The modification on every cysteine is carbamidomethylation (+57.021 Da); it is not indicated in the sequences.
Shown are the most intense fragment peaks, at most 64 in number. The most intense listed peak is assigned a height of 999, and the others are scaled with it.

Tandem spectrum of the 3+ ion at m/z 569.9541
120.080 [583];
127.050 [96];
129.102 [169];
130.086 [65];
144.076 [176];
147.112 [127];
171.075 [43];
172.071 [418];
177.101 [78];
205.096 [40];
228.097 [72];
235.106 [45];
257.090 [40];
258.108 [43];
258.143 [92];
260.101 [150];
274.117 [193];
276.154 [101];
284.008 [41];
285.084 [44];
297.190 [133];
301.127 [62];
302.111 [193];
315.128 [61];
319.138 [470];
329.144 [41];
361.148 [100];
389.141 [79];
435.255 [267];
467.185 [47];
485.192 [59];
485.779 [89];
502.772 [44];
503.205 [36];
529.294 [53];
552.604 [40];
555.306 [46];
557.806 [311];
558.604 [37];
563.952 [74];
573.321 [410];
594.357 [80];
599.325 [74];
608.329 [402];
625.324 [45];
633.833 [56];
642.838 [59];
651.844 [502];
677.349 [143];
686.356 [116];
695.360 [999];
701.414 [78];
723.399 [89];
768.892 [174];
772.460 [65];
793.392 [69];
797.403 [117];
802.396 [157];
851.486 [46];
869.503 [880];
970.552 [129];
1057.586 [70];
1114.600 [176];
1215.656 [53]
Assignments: y1 +K (147.11); y2 +E (276.15); y5 +PTV (573.32); y6 +K (701.41); y8 +PA (869.50); y8^2 (435.26); y9 +T (970.55); y9^2 (485.78); y10 +S (1057.59); y10^2 (529.29); y11 +G (1114.60); y11^2 (557.81); y12 +T (1215.66); y12^2 (608.33); y13^2 +S (651.84); y14^2 +S (695.36); y15^2 +F (768.89); y16^2 +G (797.40); b2 +NG (172.07); b3 +F (319.14); y1-H2O (129.10); y1-NH3 (130.09); y2-H2O (258.14); y5-H2O (555.31); y8-H2O (851.49); y12-H2O^2 (599.33); y13-H2O^2 (642.84); y14-H2O^2 (686.36); b3-H2O (301.13); b3-NH3 (302.11); b4-NH3 (389.14); a2 (144.08); precursor-H2O^3 (563.95); GF-CO internal (177.10); GF internal (205.10); FS internal (235.11); PAK internal (297.19); PAKPTV internal (594.36); immonium F (120.08)
Best hit: NGFSSTGSTPAKPTVEK, confident
Mods: none
Formula: C73H118N20O27
Calculated monoisotopic mass: 1706.8475 Da
Backbone bonds with an ion: 13 of 16
Organism: Homo sapiens
Observed mass: 1706.840 Da
Residues whose order the peaks leave open: P10-A11, P13-V15

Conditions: Biological source: Homo sapiens. Precursor fragmentation: HCD.